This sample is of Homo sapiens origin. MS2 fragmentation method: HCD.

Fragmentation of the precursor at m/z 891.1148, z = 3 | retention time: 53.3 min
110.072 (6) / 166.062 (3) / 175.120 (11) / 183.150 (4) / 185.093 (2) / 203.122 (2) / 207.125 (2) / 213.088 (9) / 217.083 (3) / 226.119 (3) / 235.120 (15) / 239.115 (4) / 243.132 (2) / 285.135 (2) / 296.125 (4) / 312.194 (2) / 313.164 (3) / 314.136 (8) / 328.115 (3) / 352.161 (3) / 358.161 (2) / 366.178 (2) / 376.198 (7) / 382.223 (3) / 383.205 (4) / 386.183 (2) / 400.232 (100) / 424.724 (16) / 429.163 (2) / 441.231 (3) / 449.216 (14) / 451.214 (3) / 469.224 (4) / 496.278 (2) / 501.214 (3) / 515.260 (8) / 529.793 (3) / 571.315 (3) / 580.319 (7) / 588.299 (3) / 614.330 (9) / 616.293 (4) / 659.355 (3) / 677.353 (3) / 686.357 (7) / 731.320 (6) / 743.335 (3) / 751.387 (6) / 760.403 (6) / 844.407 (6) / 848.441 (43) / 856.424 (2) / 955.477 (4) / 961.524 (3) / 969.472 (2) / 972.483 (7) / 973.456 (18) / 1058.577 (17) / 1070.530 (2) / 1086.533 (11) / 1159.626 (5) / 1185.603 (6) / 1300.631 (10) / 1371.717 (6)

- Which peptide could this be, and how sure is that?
  MVTHFDLELVDPDTPLPHVDPQR 99%

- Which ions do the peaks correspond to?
    400.23 y3
  848.44 y7
  973.46 b8
  1058.58 y9
  424.72 y7++
  235.12 int. PH
  449.22 int. PHVD
  1086.53 b9
  175.12 y1
  1300.63 b11
  614.33 y5
  213.09 int. DP
  314.14 int. PDT
  515.26 y4
  580.32 y10++
  686.36 y12++
  376.20 y6++
  1185.60 b10
  110.07 immonium H
  844.41 b7
  1371.72 y12
  731.32 b6
  751.39 y6
  1159.63 y10
  296.13 int. PDT-H2O
  469.22 b4
  239.12 int. TH
  616.29 b5
  383.21 y3-NH3
  588.30 a5
  961.52 y8
  659.36 int. PLPHVD
  382.22 y3-H2O
  226.12 int. PQ
  529.79 y9++
  501.21 int. THFD
  677.35 y12-H2O++
  451.21 b4-H2O
  352.16 int. HVD
  571.32 y10-H2O++
  217.08 int. DT
  328.12 int. DPD
  441.23 a4
  203.12 a2
  312.19 int. TPL
  185.09 int. DP-CO
  207.13 int. PH-CO
  285.14 int. HF
  429.16 int. DPDT
  358.16 int. DLE
  386.18 int. THF